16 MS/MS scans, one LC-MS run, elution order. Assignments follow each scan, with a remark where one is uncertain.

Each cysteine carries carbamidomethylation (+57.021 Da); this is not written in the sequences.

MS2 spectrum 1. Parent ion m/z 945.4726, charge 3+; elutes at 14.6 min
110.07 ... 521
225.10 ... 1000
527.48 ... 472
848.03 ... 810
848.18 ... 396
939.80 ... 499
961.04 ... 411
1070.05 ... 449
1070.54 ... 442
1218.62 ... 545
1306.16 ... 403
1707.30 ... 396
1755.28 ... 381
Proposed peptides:
1) HSSSPLSPGGPTHLTKPTTTSSSERER (prob. 60%)
Annotated peaks: b2 = 225.10 | y23 2+ = 1218.62 | H immonium = 110.07 | prec-NH3 3+ = 939.80 | y20 2+ = 1070.05

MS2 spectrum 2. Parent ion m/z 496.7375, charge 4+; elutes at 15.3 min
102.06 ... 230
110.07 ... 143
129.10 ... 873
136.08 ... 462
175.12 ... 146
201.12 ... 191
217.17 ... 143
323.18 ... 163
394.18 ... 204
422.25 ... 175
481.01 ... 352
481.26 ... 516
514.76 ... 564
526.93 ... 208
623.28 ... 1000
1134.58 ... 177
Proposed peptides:
1) KGHVLSYEGGM[Oxidation]SVTQCSK (prob. 90%)
Modified residues: oxidation on M11
Calculated monoisotopic mass: 1982.9190 Da
Mass error: +1.0 ppm
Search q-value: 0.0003
Taxon: Homo sapiens
Annotated peaks: y5 = 623.28 | y1-H2O = 129.10 | b10 2+ = 514.76 | Y immonium = 136.08 | E immonium = 102.06 | y3 = 394.18 | int LS = 201.12 | b4 = 422.25 | b3 = 323.18 | H immonium = 110.07

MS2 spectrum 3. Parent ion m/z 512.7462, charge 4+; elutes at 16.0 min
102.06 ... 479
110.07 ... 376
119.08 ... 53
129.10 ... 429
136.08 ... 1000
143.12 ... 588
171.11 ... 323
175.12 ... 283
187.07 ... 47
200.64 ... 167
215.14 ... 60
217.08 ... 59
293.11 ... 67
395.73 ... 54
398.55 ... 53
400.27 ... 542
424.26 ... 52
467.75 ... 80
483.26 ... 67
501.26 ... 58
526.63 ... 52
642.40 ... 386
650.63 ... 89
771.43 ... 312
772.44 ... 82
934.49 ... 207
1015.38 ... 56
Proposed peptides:
1) VASETHSEGSEYEELPKR (prob. 90%)
Modified residues: none
Calculated monoisotopic mass: 2046.9494 Da
Mass error: +3.1 ppm
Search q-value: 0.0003
Taxon: Homo sapiens
Annotated peaks: Y immonium = 136.08 | a2 = 143.12 | y3 = 400.27 | E immonium = 102.06 | y5 = 642.40 | H immonium = 110.07 | b2 = 171.11 | y6 = 771.43 | y1 = 175.12 | y7 = 934.49 | y3 2+ = 200.64 | y7 2+ = 467.75 | int EY = 293.11 | int SE = 217.08 | int EG = 187.07

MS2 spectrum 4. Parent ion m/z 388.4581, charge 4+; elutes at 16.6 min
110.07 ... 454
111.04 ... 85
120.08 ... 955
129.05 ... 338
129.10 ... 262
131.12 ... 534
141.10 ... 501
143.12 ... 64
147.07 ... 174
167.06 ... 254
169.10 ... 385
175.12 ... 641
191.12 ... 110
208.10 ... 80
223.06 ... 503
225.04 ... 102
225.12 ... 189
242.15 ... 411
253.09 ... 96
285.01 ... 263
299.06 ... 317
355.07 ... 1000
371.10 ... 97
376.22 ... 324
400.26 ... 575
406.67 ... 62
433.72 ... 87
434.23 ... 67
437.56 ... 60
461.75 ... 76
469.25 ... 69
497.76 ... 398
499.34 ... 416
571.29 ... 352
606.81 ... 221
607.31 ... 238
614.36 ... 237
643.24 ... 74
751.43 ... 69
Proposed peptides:
1) IQPAFGADHDVPKR (prob. 99%)
Modified residues: none
Calculated monoisotopic mass: 1549.8001 Da
Mass error: +2.0 ppm
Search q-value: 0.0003
Taxon: Homo sapiens
Annotated peaks: F immonium = 120.08 | y1 = 175.12 | y3 = 400.26 | int PA-CO = 141.10 | H immonium = 110.07 | y4 = 499.34 | b2 = 242.15 | y9 2+ = 497.76 | int PA = 169.10 | y10 2+ = 571.29 | y6 2+ = 376.22 | y5 = 614.36 | y11 2+ = 606.81 | b2-NH3 = 225.12 | int DH = 253.09 | y7 2+ = 433.72 | y6 = 751.43 | y8 2+ = 469.25

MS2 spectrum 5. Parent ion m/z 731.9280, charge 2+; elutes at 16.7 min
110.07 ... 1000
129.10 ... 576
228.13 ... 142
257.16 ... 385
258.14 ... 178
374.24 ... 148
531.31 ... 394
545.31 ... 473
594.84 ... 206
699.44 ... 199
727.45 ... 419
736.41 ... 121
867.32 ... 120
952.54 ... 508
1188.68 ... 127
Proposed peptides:
1) RSTVLGLPQHVQK (prob. 90%)
Modified residues: none
Calculated monoisotopic mass: 1461.8416 Da
Mass error: -0.1 ppm
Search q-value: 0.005
Taxon: Homo sapiens
Annotated peaks: H immonium = 110.07 | y1-H2O = 129.10 | b9 = 952.54 | b10 2+ = 545.31 | b7 = 727.45 | y2-H2O = 257.16 | b11 2+ = 594.84 | y2-NH3 = 258.14 | y3 = 374.24 | int VQ = 228.13 | b11 = 1188.68 | y6 = 736.41

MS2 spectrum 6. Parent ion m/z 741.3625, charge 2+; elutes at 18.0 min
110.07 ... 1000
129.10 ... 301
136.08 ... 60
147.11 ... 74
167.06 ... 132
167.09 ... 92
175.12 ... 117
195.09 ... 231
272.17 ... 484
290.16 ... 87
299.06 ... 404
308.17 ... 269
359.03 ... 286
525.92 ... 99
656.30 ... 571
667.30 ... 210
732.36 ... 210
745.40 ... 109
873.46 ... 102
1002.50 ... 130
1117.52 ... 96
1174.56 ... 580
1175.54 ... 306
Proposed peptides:
1) LGHGDEQTCLVPR (prob. 99%)
Modified residues: only the fixed ones
Calculated monoisotopic mass: 1480.7093 Da
Mass error: +0.8 ppm
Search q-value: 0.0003
Taxon: Homo sapiens
Annotated peaks: H immonium = 110.07 | y10 = 1174.56 | y11 2+ = 656.30 | y2 = 272.17 | b3 = 308.17 | int GH = 195.09 | prec-H2O 2+ = 732.36 | y8 = 1002.50 | y1 = 175.12 | y6 = 745.40 | y7 = 873.46 | y9 = 1117.52 | int GH-CO = 167.09 | b3-H2O = 290.16

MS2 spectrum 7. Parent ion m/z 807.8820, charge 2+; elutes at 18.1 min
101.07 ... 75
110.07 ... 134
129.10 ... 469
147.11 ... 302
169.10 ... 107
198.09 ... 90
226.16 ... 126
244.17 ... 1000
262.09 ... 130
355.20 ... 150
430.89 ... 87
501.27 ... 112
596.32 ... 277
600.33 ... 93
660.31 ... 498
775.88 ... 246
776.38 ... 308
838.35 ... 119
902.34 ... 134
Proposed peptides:
1) M[Oxidation]NECTHLIVQEPK (prob. 90%)
Modified residues: oxidation on M1
Calculated monoisotopic mass: 1613.7542 Da
Mass error: -2.9 ppm
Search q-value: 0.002
Taxon: Homo sapiens
Annotated peaks: y2 = 244.17 | y1-H2O = 129.10 | prec-CH4SO 2+ iso1 = 776.38 | y1 = 147.11 | prec-CH4SO 2+ = 775.88 | y3-H2O = 355.20 | H immonium = 110.07 | b7 = 902.34 | b2 = 262.09 | y2-H2O = 226.16 | y4 = 501.27 | y5 = 600.33 | b2-CH4SO = 198.09 | Q immonium = 101.07

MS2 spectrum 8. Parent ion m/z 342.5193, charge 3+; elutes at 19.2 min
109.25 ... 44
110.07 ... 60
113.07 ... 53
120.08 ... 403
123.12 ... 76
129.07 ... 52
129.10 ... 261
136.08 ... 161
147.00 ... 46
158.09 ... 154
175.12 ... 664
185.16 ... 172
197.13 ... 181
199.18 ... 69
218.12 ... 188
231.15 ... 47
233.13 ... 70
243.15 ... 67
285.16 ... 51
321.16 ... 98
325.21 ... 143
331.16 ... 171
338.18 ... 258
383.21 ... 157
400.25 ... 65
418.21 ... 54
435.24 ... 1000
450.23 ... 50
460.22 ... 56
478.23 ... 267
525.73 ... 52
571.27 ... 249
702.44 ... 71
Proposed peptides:
1) KSDFIPYR (prob. 99%)
Modified residues: none
Calculated monoisotopic mass: 1024.5342 Da
Mass error: +1.8 ppm
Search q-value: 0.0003
Taxon: Homo sapiens
Annotated peaks: y3 = 435.24 | y1 = 175.12 | F immonium = 120.08 | b4 = 478.23 | y2 = 338.18 | y3 2+ = 218.12 | b3 = 331.16 | Y immonium = 136.08 | y1-NH3 = 158.09 | y2-NH3 = 321.16 | b4-H2O = 460.22 | y3-NH3 = 418.21 | a4 = 450.23

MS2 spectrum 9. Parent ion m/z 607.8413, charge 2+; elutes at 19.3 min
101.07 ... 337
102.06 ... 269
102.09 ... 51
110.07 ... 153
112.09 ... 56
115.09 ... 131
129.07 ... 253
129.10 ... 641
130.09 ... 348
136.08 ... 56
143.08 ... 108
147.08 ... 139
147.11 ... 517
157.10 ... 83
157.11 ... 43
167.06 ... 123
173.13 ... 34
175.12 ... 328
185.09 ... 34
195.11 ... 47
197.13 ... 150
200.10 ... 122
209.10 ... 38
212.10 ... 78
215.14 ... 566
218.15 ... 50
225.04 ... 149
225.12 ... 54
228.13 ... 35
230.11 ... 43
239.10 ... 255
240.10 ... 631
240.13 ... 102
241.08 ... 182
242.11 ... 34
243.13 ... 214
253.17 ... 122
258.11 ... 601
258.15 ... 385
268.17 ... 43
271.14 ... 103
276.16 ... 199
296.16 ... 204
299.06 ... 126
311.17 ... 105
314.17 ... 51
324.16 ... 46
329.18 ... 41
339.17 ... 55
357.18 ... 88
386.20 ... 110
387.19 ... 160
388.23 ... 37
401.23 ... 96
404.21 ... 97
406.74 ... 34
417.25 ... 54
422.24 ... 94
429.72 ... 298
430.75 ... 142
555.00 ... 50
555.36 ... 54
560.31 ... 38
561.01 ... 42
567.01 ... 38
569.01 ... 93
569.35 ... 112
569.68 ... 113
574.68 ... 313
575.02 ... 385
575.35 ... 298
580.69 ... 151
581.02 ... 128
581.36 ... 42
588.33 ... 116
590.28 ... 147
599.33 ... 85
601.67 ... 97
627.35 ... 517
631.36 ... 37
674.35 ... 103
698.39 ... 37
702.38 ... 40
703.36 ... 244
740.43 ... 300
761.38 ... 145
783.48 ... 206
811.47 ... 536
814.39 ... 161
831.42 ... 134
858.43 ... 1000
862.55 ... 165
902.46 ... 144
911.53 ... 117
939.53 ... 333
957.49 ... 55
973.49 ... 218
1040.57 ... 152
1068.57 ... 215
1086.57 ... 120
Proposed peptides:
1) LRELDLAQEK (prob. 99%)
Modified residues: none
Calculated monoisotopic mass: 1213.6667 Da
Mass error: +1.1 ppm
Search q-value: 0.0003
Taxon: Homo sapiens
Annotated peaks: y1-H2O = 129.10 | b7 = 811.47 | b5 = 627.35 | y1 = 147.11 | y2-H2O = 258.15 | y1-NH3 = 130.09 | Q immonium = 101.07 | b8 = 939.53 | b6 = 740.43 | E immonium = 102.06 | y6 = 703.36 | b9 = 1068.57 | a7 = 783.48 | y2 = 276.16 | y3-NH3 = 387.19 | b2-NH3 = 253.17 | a8 = 911.53 | y5 = 588.33 | y3-H2O = 386.20 | y3 = 404.21 | prec-NH3 2+ = 599.33 | R-NH3 immonium = 112.09
Likely interfering peptide: ELAAQLNEEAK, charge 2, m/z 608.32; its peaks: y2 = 218.15 | b2 = 243.13 | b3 = 314.17 | y5 = 590.28 | y7 = 831.42 | y8 = 902.46 | y9 = 973.49 | y10 = 1086.57

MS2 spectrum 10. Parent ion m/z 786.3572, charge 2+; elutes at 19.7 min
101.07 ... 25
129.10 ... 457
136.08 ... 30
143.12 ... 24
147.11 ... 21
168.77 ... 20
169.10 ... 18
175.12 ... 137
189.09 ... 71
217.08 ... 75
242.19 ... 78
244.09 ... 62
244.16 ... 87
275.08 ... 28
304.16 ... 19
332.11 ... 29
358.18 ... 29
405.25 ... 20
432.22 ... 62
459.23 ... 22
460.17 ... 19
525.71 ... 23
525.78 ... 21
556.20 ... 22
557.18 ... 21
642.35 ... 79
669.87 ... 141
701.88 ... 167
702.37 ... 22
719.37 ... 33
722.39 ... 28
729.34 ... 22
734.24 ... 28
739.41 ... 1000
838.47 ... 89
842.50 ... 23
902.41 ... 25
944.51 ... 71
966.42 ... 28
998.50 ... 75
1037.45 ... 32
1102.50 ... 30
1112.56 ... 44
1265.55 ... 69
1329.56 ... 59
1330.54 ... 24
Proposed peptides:
1) SEDQNCVPPLQER (prob. 90%)
Modified residues: only the fixed ones
Calculated monoisotopic mass: 1570.7046 Da
Mass error: -3.0 ppm
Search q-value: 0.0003
Taxon: Homo sapiens
Annotated peaks: y6 = 739.41 | y1 = 175.12 | y7 = 838.47 | y5 = 642.35 | y8 = 998.50 | b2 = 217.08 | a2 = 189.09 | y3 = 432.22 | int DQ = 244.09 | y9 = 1112.56 | b3 = 332.11 | int NC = 275.08 | y6-NH3 = 722.39 | b6 = 734.24 | Q immonium = 101.07 | b5-H2O = 556.20 | b5-NH3 = 557.18 | y2 = 304.16 | b4 = 460.17

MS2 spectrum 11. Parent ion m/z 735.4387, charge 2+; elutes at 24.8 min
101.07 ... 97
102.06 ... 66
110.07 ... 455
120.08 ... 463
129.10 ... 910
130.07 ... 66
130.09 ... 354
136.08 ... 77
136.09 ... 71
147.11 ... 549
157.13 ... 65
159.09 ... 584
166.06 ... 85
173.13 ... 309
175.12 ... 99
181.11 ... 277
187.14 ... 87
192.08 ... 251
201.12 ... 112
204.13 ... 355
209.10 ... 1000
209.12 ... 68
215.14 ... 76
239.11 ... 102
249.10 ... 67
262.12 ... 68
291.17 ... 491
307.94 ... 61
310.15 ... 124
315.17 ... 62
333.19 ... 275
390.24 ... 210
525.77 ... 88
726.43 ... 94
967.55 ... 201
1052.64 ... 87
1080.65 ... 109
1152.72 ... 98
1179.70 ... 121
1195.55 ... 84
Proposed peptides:
1) LTEIRGPVTIVSGK (prob. 90%)
Modified residues: none
Calculated monoisotopic mass: 1468.8613 Da
Mass error: +1.0 ppm
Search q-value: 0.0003
Taxon: Homo sapiens
Annotated peaks: y1-H2O = 129.10 | y1 = 147.11 | y3 = 291.17 | y2 = 204.13 | y1-NH3 = 130.09 | y4 = 390.24 | b9 = 967.55 | b11 = 1179.70 | b10 = 1080.65 | prec-H2O 2+ = 726.43 | a2 = 187.14 | a10 = 1052.64 | b2 = 215.14 | E immonium = 102.06

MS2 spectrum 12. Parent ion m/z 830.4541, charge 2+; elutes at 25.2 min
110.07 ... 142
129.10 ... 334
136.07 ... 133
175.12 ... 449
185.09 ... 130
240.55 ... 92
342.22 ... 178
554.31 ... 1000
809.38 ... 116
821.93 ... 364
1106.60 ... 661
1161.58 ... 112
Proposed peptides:
1) KGRPDPYAYIPLNR (prob. 90%)
Modified residues: none
Calculated monoisotopic mass: 1658.8893 Da
Mass error: +2.6 ppm
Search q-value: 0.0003
Taxon: Homo sapiens
Annotated peaks: b5 = 554.31 | y9 = 1106.60 | y1 = 175.12 | prec-NH3 2+ = 821.93 | b3 = 342.22 | Y immonium = 136.07 | b10 = 1161.58

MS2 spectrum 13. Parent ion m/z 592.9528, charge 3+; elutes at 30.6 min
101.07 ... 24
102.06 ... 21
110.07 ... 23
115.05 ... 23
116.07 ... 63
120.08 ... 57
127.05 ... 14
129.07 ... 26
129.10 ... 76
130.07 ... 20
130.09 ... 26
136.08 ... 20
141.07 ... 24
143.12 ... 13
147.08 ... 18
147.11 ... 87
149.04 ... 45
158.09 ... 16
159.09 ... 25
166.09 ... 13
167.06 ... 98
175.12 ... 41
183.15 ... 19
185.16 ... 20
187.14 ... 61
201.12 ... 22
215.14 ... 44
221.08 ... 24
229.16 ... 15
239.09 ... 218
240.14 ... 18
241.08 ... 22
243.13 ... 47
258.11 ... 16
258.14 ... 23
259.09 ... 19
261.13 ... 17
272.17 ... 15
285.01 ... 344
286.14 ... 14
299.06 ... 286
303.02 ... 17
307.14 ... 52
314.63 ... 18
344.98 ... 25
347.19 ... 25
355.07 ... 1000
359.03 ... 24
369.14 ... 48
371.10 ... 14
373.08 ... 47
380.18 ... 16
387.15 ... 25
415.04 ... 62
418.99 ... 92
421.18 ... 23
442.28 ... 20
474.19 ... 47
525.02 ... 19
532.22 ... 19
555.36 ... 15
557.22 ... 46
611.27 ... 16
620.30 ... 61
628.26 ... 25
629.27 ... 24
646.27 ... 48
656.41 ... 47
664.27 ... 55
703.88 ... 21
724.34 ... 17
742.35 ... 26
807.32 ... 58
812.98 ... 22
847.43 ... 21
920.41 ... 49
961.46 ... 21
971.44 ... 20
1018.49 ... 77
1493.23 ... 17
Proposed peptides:
1) PSSSDTALGGGGGLSWAEK (prob. 90%)
Modified residues: none
Calculated monoisotopic mass: 1775.8326 Da
Mass error: +2.2 ppm
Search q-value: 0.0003
Taxon: Homo sapiens
Annotated peaks: y1 = 147.11 | y11 = 1018.49 | y1-H2O = 129.10 | y5 = 620.30 | b7 = 646.27 | b5 = 474.19 | b6-H2O = 557.22 | y1-NH3 = 130.09 | y3 = 347.19 | b7-H2O = 628.26 | W immonium = 159.09 | y2-H2O = 258.14 | y8 = 847.43 | E immonium = 102.06 | y10 = 961.46 | y2-NH3 2+ = 130.07

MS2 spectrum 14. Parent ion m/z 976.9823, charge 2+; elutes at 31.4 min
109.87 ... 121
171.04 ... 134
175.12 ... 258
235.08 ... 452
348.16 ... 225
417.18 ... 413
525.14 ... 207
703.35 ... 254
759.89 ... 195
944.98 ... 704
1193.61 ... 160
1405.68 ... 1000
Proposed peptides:
1) M[Oxidation]SLSLPDKNEQVLFCR (prob. 90%)
Modified residues: oxidation on M1
Calculated monoisotopic mass: 1951.9496 Da
Mass error: +0.2 ppm
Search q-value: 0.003
Taxon: Homo sapiens
Annotated peaks: y11 = 1405.68 | prec-CH4SO 2+ = 944.98 | b2 = 235.08 | b4-H2O = 417.18 | y1 = 175.12 | y11 2+ = 703.35 | b3 = 348.16 | y12 2+ = 759.89 | y9 = 1193.61

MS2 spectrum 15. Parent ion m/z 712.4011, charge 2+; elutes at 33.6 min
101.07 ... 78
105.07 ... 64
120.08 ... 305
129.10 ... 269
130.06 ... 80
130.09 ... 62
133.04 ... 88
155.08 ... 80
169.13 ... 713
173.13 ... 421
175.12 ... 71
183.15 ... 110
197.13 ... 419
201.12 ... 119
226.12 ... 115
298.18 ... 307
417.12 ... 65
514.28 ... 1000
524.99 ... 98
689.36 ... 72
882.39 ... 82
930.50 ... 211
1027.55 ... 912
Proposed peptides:
1) SLPVPGALEQVASR (prob. 90%)
Modified residues: none
Calculated monoisotopic mass: 1422.7831 Da
Mass error: +3.2 ppm
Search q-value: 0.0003
Annotated peaks: y10 2+ = 514.28 | y10 = 1027.55 | int PV-CO = 169.13 | a2 = 173.13 | int PV = 197.13 | b3 = 298.18 | y9 = 930.50 | b2 = 201.12 | int PGA = 226.12 | int PG = 155.08 | Q immonium = 101.07 | y6 = 689.36 | y1 = 175.12

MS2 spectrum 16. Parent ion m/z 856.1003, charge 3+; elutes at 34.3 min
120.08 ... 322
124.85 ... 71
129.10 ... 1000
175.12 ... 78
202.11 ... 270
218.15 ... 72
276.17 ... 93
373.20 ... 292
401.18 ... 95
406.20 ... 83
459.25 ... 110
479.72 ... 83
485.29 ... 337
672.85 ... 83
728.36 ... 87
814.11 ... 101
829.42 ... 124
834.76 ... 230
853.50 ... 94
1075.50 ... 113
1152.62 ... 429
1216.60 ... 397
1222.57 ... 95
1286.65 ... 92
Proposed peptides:
1) REDIVDTM[Oxidation]VFKPSDVM[Oxidation]LVHFR (prob. 90%)
Modified residues: oxidation on M8 and oxidation on M16
Calculated monoisotopic mass: 2565.2720 Da
Mass error: +2.8 ppm
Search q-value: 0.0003
Taxon: Homo sapiens
Annotated peaks: y10 = 1216.60 | F immonium = 120.08 | prec-CH4SO 3+ = 834.76 | b9 = 1075.50 | y3 = 459.25 | b10 = 1222.57 | b3 = 401.18 | y7-CH4SO = 853.50 | b6 = 728.36 | y11 2+ = 672.85 | b7-H2O 2+ = 406.20 | b8-H2O 2+ = 479.72 | y1 = 175.12

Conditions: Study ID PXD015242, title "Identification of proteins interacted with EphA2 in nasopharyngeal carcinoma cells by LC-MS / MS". Sample organism: Homo sapiens. Conditions of this sample: strain: 5-8F nasopharyngeal carcinoma cell line; material: cell lysate; health: nasopharyngeal carcinoma; extract: anti-EphA2 co-immunoprecipitate, SDS-PAGE in-gel tryptic digest. Enzymatic digestion was performed using trypsin. The instrument in this experiment was Q Exactive; ions were fragmented by HCD.